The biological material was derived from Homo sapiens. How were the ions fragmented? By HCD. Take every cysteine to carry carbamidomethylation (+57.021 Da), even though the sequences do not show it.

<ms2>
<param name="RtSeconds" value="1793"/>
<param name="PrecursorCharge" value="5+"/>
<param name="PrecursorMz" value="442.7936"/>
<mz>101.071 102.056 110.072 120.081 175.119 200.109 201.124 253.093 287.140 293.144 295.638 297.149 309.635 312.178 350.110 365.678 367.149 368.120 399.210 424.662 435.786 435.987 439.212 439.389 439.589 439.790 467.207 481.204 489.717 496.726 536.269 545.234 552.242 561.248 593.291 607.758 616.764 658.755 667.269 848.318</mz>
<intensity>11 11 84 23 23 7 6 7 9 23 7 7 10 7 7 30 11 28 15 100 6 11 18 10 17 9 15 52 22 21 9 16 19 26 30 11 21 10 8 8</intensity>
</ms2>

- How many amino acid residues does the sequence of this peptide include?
  The peptide has 18 residues.

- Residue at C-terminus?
  Arginine, i.e. R.

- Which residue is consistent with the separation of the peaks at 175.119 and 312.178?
  A residue mass of 137.059, that of histidine (H), matches the observed gap of 137.059.

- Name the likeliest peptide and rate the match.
  HDDLHDDLQEDFHGHSHR, confident, 99%

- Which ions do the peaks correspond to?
  101.071 (imm(Q)); 102.056 (imm(E)); 110.072 (imm(H)); 120.081 (imm(F)); 175.119 (y1); 200.109 (y3++); 253.093 (b2); 293.144 (y7+++); 297.149 (y5++); 309.635 (b5++); 312.178 (y2); 350.110 (b3-H2O); 365.678 (y6++); 367.149 (b6++); 368.120 (b3); 399.210 (y3); 424.662 (b7++); 439.212 (y7++); 439.389 (precursor-NH3^5); 439.589 (precursor-NH3^5 isotope); 439.790 (precursor-NH3^5 2nd isotope); 481.204 (b4); 496.726 (y8++); 536.269 (y4); 545.234 (b9++); 552.242 (y9-H2O++); 561.248 (y9++); 593.291 (y5); 616.764 (y10-NH3++); 658.755 (b11-NH3++); 667.269 (b11++); 848.318 (b7)

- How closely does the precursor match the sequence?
  The m/z calculates to 442.7937, so the error is -0.2 ppm.

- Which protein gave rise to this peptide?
  Zinc transporter SLC39A7 (SLC39A7, Q92504), residues 31 to 48.

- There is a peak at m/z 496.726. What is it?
  The m/z 496.726 peak is y8++, meaning the last 8 residues (DFHGHSHR), charge 2+.